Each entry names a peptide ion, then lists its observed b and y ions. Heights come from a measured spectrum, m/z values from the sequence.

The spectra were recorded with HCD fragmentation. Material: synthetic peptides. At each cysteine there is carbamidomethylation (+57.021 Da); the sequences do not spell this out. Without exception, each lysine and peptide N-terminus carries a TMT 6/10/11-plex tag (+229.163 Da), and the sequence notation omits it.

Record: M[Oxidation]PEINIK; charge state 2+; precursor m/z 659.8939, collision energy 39
(376.276,999) y1
(377.206,789) b1
(471.795,100) y6²⁺
(489.360,350) y2
(603.301,70) b3
(603.403,549) y3
(716.487,320) y4
(830.428,40) b5
(845.529,70) y5
(942.582,889) y6

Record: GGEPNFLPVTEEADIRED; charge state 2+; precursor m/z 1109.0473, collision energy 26
(287.192,30) b1
(344.213,20) b2
(419.188,50) y3
(473.256,519) b3
(532.273,999) y4
(570.308,20) b4
(647.299,30) y5
(684.351,50) b5
(718.337,90) y6
(831.420,130) b6
(847.379,70) y7
(872.923,10) y15²⁺
(944.504,490) b7
(976.422,30) y8
(978.007,100) b16²⁺
(1042.529,240) b17²⁺
(1077.469,60) y9
(1140.625,70) b9
(1241.673,20) b10
(1273.591,310) y11
(1370.715,30) b11
(1386.675,50) y12
(1499.758,40) b12
(1570.795,20) b13
(1685.822,190) b14
(1744.839,90) y15

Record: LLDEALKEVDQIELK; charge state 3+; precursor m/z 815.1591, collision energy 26
(343.254,70) b1
(376.276,81) y1
(456.338,35) b2
(489.360,116) y2
(571.365,221) b3
(618.402,128) y3
(621.397,58) b7²⁺
(685.918,174) b8²⁺
(700.408,70) b4
(731.486,58) y4
(735.453,209) b9²⁺
(771.445,23) b5
(780.474,58) y9²⁺
(792.966,999) b10²⁺
(856.995,105) b11²⁺
(859.545,407) y5
(872.535,116) y11²⁺
(884.529,35) b6
(913.537,197) b12²⁺
(937.056,360) y12²⁺
(974.572,105) y6
(978.059,186) b13²⁺
(994.569,70) y13²⁺
(1034.601,139) b14²⁺
(1051.111,93) y14²⁺
(1073.640,58) y7
(1202.683,35) y8

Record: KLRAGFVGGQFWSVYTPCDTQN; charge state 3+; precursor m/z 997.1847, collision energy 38
(133.061,93) y1
(261.119,146) y2
(362.167,53) y3
(428.810,40) b3²⁺
(477.194,27) y4
(566.374,53) b6²⁺
(587.428,173) b1
(615.908,67) b7²⁺
(637.225,27) y5
(644.419,80) b8²⁺
(672.929,120) b9²⁺
(734.277,440) y6
(736.959,813) b10²⁺
(810.493,839) b11²⁺
(835.325,67) y7
(856.613,40) b3
(903.533,519) b12²⁺
(947.049,999) b13²⁺
(996.583,373) b14²⁺
(1078.115,173) b15²⁺
(1128.638,53) b16²⁺
(1344.852,40) b9
(1619.979,40) b11